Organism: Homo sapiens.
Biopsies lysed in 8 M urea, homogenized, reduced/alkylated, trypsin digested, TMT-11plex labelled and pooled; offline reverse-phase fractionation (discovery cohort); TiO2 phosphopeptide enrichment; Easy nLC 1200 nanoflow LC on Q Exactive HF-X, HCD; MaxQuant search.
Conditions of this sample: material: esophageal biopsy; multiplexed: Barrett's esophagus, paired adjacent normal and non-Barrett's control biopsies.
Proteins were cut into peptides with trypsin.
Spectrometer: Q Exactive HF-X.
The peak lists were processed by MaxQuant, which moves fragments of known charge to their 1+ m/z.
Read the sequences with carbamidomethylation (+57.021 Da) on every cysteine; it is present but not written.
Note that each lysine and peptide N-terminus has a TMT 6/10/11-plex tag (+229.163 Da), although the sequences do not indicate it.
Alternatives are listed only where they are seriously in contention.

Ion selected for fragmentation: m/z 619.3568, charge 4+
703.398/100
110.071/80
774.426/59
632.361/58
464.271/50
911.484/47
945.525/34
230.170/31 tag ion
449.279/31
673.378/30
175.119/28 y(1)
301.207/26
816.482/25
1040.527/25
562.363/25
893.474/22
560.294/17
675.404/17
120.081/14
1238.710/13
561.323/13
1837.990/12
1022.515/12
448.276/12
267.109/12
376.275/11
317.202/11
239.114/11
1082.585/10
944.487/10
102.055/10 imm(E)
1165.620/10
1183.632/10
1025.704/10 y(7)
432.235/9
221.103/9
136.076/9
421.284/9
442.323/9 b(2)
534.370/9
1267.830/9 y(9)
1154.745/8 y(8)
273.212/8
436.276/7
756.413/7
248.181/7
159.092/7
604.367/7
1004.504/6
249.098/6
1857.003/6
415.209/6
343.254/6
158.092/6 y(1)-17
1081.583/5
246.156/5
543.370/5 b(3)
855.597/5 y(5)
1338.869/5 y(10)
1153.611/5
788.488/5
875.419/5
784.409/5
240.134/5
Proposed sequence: VLTSGCDSSALEGLPLIKR (90%)
Mods: only the fixed ones; Chemical formula: C102[13C]8H190N26[15N]2O33S; Theoretical neutral mass: 2473.3980 Da; Error: +0.0 ppm; Share of listed intensity explained: 12%; Bonds covered: 8 of 18; Protein match: Copper homeostasis protein cutC homolog (CUTC, Q9NTM9); Position in protein: 169-187; Precursor neutral mass: 2473.398 Da